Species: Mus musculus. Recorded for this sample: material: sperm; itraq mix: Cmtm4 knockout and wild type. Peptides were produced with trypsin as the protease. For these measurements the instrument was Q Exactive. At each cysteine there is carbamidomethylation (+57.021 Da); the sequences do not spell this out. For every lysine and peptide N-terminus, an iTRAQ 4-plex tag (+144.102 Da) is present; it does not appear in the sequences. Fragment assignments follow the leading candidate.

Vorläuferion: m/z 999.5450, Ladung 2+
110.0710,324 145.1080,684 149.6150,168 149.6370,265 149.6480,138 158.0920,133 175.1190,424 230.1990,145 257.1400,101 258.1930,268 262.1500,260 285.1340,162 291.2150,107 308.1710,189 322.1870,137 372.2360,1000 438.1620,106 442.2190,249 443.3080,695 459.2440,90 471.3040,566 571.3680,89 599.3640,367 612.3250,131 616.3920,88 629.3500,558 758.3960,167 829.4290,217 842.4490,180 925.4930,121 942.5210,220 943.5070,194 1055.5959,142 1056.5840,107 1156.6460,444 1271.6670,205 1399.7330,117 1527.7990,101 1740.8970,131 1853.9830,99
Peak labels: y1 175.12, y2 322.19, y3 459.24, y5 629.35, y6 758.40, y7 829.43, y8 942.52, y9 1055.60, y10 1156.65, y11 1271.67, y12 1399.73, y13 1527.80, y16 1740.90, b1 258.19, b3 372.24, b4 471.30, b5 599.36, b7 842.45, b8 943.51, b9 1056.58, y1-NH3 158.09, y3-NH3 442.22, y5-NH3 612.33, b8-H2O 925.49, a1 230.20, a4 443.31, a5 571.37, int. HF-CO 257.14, int. HF 285.13, int. GLH 308.17, H immonium 110.07, intact tag 145.11
Candidate peptides:
1. IGGVQQDTILAEGLHFR (confident)
Molecular formula: C86[13C]3H144N25[15N]O26
Monoisotopic mass: 1997.0816 Da
Error: -3.1 ppm
Share of listed intensity explained: 88%
Backbone bonds with an ion: 14 of 16
Protein match: Prohibitin-2 (Phb2, O35129)
Location: 55-71
Taxon: Mus musculus
Precursor neutral mass: 1997.075 Da